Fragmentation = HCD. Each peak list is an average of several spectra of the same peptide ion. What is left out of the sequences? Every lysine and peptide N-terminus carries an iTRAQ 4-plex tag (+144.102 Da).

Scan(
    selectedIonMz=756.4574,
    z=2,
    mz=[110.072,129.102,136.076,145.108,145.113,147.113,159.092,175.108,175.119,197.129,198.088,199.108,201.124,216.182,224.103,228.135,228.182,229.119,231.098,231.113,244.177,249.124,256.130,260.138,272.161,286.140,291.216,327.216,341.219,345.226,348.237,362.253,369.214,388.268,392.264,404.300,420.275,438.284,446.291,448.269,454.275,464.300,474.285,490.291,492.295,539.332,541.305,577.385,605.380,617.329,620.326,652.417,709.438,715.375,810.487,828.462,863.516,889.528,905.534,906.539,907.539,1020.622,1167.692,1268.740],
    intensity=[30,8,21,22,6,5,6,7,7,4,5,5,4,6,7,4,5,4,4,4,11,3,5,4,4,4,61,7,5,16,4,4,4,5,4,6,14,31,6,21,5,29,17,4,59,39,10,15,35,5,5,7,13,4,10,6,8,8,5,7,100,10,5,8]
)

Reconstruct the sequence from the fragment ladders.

A neutral mass of 1510.900 Da follows from the precursor at m/z 756.4574 with charge 2+.

y-ion ladder, read starting at the C-terminus, from H2O plus a proton (19.018):
y1 291.216: +272.198 = K(+144.10)
y2 438.284: +147.068 = F
y3 539.332: +101.048 = T
y4 652.417: +113.085 = L/I
y5 709.438: +57.021 = G
y6 810.487: +101.049 = T
y7 907.539: +97.052 = P
y8 1020.622: +113.083 = L/I
y9 1167.692: +147.070 = F
y10 1268.740: +101.048 = T
MH+ - last y ion: 243.17 = V with the terminal +144.10

b-ion series, N-terminus onward, starting at 1.007 (a proton):
b1 244.177: +243.170 = V with the terminal +144.10
b2 345.226: +101.049 = T
b3 492.295: +147.069 = F
b4 605.380: +113.085 = L/I

Calculated mass 1510.900 Da; matched peptide VTFLPTGITFK. Note that the steps do not separate L from I.

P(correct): 99%
Ions assigned: 291.216 = y1; 438.284 = y2; 539.332 = y3; 652.417 = y4; 709.438 = y5; 810.487 = y6; 907.539 = y7; 454.275 = y7^2; 1020.622 = y8; 1167.692 = y9; 1268.740 = y10; 244.177 = b1; 345.226 = b2; 492.295 = b3; 605.380 = b4; 420.275 = y2-H2O; 889.528 = y7-H2O; 327.216 = b2-H2O; 474.285 = b3-H2O; 216.182 = a1; 464.300 = a3; 577.385 = a4; 199.108 = PT internal; 231.113 = TF-H2O internal; 249.124 = TF internal; 256.130 = PTG internal; 272.161 = TGI internal; 369.214 = LPTG internal; 617.329 = PTGITF internal; 145.108 = cleaved tag